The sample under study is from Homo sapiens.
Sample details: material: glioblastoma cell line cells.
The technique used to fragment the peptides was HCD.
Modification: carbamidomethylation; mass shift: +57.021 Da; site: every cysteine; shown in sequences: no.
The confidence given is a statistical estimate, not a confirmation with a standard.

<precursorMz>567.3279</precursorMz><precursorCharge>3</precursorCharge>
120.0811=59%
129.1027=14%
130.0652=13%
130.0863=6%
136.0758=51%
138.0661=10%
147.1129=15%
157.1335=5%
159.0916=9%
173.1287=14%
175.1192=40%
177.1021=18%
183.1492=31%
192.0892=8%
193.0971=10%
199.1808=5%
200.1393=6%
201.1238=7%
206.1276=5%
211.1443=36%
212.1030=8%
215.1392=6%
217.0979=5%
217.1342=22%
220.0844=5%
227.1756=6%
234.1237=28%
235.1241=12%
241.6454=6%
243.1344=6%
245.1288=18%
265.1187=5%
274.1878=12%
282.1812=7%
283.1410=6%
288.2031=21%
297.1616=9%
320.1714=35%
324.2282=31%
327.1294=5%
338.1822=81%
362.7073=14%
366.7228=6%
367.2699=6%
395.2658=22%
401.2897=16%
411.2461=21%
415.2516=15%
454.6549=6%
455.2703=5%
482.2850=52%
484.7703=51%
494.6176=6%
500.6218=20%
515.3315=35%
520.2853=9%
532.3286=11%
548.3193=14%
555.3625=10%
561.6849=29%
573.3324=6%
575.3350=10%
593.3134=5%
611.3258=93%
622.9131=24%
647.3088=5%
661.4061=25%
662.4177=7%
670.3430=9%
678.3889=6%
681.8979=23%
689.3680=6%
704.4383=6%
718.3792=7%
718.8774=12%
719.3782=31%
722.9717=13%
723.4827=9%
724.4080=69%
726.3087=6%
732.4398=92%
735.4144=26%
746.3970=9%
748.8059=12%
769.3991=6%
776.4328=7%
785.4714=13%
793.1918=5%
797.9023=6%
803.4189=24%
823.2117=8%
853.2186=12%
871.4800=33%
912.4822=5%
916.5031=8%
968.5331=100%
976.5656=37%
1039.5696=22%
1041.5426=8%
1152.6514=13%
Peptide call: SLHPLLAPFLEAHVR (99%)
Modified residues: none
Theoretical neutral mass: 1698.9570 Da
Precursor mass error: +2.9 ppm
Matched intensity: 63%
Organism: Homo sapiens
Residues the ladder does not order: S1-L2, P4-L5
Explained peaks: 120.0811 imm. F, 173.1287 a2, 175.1192 y1, 183.1492 int(PL-28), 199.1808 int(LL-28), 201.1238 b2, 206.1276 y3^2+, 211.1443 int(PL), 215.1392 int(LE-28), 217.1342 int(PF-28), 227.1756 int(LL), 241.6454 y4^2+, 243.1344 int(LE), 245.1288 int(PF), 274.1878 y2, 282.1812 int(LAP), 297.1616 y5-18^2+, 320.1714 b3-18, 324.2282 int(PLL), 338.1822 b3, 362.7073 y6^2+, 366.7228 b7^2+, 395.2658 int(PLLA), 411.2461 y3, 415.2516 b8^2+, 482.2850 y4, 484.7703 y8^2+, 500.6218 y13^3+, 520.2853 y9^2+, 548.3193 b5, 593.3134 y5-18, 611.3258 y5, 661.4061 b6, 681.8979 y12^2+, 724.4080 y6, 732.4398 b7, 871.4800 y7, 968.5331 y8, 976.5656 b9, 1039.5696 y9, 1152.6514 y10